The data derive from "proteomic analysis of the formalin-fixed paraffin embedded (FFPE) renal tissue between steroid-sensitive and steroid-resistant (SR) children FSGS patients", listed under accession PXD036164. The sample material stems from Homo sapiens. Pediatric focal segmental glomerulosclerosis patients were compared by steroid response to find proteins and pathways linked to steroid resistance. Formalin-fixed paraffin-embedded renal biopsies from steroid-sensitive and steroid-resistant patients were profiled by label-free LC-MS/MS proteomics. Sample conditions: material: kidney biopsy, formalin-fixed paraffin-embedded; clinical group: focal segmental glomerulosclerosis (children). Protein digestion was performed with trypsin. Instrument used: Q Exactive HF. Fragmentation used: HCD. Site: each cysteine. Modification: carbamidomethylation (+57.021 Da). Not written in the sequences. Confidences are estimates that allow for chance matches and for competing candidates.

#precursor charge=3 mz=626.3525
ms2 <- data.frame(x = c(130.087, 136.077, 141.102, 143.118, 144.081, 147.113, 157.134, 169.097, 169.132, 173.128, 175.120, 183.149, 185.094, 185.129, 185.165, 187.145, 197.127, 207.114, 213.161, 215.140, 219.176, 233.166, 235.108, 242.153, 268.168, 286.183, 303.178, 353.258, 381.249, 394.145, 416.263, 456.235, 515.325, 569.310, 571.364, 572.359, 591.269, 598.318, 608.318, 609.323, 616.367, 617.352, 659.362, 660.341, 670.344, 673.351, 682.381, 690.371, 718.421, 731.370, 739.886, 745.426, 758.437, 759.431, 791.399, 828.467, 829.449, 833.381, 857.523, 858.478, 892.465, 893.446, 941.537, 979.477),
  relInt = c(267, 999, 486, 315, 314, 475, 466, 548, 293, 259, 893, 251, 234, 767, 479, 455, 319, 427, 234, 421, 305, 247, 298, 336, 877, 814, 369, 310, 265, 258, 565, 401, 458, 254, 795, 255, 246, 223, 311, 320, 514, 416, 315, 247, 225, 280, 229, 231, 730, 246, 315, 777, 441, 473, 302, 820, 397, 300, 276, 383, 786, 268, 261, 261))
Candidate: IATIPAFGTIM[Oxidation]ETVIQR (0.99)
Modified residues: oxidation on M11; Formula: C84H141N21O25S; Matched intensity: 29%; Bonds covered: 9 of 16; Protein: RAB11-binding protein RELCH (RELCH, Q9P260); Taxon: Homo sapiens; Measured neutral mass: 1876.036 Da; Order not fixed by the main ion series: I1-A2, T3-I4, P5-I10
Fragment matches: 157.134: a2; 175.120: y1; 185.129: b2; 268.168: b3-H2O; 303.178: y2; 381.249: b4-H2O; 416.263: y3; 515.325: y4; 616.367: y5; 731.370: y13-NH3++; 739.886: y13++; 745.426: y6; 892.465: y7; 941.537: y8-CH4SO